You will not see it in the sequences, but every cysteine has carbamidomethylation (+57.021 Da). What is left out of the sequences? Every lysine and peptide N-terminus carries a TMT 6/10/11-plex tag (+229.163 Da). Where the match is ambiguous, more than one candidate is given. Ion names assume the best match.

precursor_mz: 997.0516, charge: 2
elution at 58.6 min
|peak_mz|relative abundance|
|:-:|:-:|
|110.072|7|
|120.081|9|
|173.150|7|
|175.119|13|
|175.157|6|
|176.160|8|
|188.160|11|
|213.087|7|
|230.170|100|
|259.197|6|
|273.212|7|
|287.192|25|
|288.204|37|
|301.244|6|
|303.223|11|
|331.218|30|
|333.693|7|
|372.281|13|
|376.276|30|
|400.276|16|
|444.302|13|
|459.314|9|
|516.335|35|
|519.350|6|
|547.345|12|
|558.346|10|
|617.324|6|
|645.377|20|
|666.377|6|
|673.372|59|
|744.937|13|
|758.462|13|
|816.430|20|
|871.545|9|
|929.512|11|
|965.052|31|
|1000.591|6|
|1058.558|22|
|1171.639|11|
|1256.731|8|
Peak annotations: 230.170: cleaved tag | 303.223: a1 | 331.218: b1 | 376.276: y1 | 444.302: b2 | 459.314: y2-CH4SO | 516.335: y3-CH4SO | 558.346: b3 | 645.377: a4 | 673.372: b4 | 758.462: y5-CH4SO | 816.430: b5 | 871.545: y6-CH4SO | 929.512: b6 | 965.052: precursor-CH4SO²⁺ | 1000.591: y7-CH4SO | 1058.558: b7 | 1171.639: b8 | 1256.731: y9-CH4SO
Best candidate: TLNDE(+14.02)LEIIEGM(+15.99)K
Probability: 0.90
Modified residues: methylation on E5 and oxidation on M12 | Precursor mass error: +1.6 ppm | Explained intensity: 66% | Bond coverage: 9 of 12 | Order not fixed by the main ion series: I9-M12

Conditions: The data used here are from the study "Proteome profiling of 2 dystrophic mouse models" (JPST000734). organism=Mus musculus. The sample: strain: C57BL/6 background; material: tibialis anterior muscle; health: mixed: healthy and Duchenne muscular dystrophy models; multiplexed genotypes: wild type, mdx, mdx52 (3 mice each); fraction: IEF fraction 28. Protease for the digest: trypsin. The measurements used Q Exactive as the mass spectrometer and HCD for fragmentation.